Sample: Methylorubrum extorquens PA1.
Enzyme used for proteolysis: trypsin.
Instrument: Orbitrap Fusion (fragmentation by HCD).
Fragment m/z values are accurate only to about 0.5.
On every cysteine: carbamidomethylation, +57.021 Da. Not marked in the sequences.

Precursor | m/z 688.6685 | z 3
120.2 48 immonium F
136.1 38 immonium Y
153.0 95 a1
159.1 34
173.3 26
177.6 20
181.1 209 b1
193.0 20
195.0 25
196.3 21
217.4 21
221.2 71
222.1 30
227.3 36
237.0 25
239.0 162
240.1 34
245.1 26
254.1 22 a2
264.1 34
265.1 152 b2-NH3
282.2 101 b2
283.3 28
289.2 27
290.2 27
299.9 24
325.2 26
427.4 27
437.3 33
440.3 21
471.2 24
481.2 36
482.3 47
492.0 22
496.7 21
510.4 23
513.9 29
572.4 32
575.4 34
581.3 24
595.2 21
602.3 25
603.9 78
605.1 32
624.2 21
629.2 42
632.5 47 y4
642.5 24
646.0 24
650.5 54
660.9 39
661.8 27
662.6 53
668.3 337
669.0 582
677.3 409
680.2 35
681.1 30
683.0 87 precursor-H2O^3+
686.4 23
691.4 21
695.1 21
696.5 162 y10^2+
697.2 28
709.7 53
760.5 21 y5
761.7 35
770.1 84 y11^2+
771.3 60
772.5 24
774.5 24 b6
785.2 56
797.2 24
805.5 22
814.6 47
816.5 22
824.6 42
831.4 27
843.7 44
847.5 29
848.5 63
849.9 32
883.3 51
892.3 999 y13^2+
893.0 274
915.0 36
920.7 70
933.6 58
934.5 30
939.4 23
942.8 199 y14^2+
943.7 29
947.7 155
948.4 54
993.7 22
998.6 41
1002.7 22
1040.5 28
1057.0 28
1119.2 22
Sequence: (+43.01)-HTPFFTNYRPQFYFR (fair)
Measured neutral mass: 2062.984 Da